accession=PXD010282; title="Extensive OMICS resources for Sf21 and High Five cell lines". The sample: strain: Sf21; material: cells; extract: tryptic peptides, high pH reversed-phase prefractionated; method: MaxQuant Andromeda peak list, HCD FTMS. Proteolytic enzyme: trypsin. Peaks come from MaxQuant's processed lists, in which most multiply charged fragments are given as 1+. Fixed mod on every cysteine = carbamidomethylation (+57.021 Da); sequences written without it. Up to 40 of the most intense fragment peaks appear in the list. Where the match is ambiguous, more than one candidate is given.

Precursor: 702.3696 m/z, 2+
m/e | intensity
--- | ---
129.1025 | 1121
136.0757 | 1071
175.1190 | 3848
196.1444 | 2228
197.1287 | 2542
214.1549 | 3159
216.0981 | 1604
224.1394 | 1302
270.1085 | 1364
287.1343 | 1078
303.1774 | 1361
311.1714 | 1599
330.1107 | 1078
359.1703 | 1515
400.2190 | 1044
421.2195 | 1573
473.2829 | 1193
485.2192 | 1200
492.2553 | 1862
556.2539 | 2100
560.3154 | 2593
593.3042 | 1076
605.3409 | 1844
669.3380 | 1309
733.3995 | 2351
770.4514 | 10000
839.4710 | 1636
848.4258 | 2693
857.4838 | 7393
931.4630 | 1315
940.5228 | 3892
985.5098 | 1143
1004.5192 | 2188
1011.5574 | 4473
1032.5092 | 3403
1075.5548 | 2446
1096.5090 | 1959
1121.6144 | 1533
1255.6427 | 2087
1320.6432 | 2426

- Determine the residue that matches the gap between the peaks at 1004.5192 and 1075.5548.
  It works out to 71.0356, which fits alanine (A) (residue mass 71.0371).

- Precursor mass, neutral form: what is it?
  1402.725 Da. Working: subtract the proton mass 1.00728 from the m/z, then multiply by 2.

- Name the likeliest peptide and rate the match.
  LSQAM[+15.9949]SPISAVQR
Match confidence: 0.99

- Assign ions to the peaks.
  175.1190: y1+, 303.1774: y2+, 473.2829: y4+, 560.3154: y5+, 770.4514: y7+, 857.4838: y8+, 1004.5192: y9+, 1075.5548: y10+, 400.2190: b4+, 931.4630: b9+, 839.4710: y8-H2O+, 940.5228: y9-CH4SO+, 1011.5574: y10-CH4SO+, 593.3042: y11-H2O++, 311.1714: b3-H2O+, 216.0981: int(SQ), 287.1343: int(SQA)

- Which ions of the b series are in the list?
  b4 and b9.

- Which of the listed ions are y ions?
  y1, y2, y4, y5, y7, y8, y9 and y10.